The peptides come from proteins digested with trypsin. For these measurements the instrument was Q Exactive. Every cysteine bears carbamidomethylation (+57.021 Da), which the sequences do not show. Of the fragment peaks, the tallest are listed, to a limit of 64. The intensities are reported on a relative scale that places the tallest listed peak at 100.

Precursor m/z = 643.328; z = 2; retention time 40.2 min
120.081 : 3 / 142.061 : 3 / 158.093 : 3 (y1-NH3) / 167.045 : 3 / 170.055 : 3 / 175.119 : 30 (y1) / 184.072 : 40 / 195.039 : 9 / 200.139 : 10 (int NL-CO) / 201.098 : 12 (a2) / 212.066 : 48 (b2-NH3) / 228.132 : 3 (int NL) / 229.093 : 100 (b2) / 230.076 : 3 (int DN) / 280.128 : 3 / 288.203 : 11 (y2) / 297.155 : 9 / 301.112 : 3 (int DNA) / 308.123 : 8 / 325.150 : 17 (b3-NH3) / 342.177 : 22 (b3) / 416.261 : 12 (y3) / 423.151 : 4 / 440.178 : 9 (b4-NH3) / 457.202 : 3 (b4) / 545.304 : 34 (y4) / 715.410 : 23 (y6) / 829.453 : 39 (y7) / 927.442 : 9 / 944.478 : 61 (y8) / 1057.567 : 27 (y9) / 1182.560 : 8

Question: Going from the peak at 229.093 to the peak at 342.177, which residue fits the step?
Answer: The match is leucine or isoleucine (L/I): gap 113.084, residue mass 113.084.

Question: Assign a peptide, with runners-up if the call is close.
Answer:
#1 NNLDNAVEQLR: very strong, 99%